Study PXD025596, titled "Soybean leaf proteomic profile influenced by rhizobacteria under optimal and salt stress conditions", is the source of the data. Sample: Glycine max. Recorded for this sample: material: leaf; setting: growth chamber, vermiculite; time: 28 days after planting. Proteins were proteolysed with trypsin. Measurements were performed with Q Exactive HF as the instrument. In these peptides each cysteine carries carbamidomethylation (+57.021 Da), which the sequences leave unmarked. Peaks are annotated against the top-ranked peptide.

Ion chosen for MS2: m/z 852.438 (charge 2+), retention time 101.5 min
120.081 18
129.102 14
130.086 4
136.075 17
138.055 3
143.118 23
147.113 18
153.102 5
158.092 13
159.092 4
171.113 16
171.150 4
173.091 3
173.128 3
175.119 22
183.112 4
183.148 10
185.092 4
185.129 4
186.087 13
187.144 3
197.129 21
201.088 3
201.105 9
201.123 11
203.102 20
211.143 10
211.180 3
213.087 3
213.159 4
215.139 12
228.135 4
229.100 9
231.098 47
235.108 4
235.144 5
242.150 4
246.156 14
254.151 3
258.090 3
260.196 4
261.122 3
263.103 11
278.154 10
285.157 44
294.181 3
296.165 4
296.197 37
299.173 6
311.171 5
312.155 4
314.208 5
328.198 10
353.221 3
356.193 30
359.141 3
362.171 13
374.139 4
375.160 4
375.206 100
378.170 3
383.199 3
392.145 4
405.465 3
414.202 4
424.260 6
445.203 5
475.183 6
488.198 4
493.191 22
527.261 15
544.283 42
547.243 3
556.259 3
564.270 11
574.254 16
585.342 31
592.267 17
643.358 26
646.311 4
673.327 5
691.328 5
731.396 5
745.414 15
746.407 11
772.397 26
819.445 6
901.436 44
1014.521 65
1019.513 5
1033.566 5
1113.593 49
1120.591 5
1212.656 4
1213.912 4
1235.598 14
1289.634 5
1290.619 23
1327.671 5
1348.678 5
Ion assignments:
147.113	y1
278.154	y2
375.206	y3
585.342	y5
819.445	y7
1235.598	y11
1348.678	y12
171.113	b2
285.157	b3
356.193	b4
129.102	y1-H2O
130.086	y1-NH3
153.102	b2-H2O
143.118	a2
328.198	a4
299.173	int INA
414.202	int NALD
136.075	immonium Y
What it could be:
- GINALDTAEAYPIPMK	confident
Mods: none; Chemical formula: C76H122N18O24S; Calculated mass: 1702.8600 Da; Matched intensity: 29%; Bonds covered: 9 of 15; From protein: NADP-dependent oxidoreductase domain-containing protein (LOC100817823, I1JB81); Taxon: Glycine max; Precursor neutral mass: 1702.861 Da
Apparently also in the isolation window: TEFDVVIEEVPSNAR, charge 2, m/z 852.92; its peaks: y1 175.119, b2 231.098, y2 246.156, b4 493.191, y5 544.283, b6 691.328, y7 772.397, y8 901.436, y9 1014.521, y10 1113.593, y11 1212.656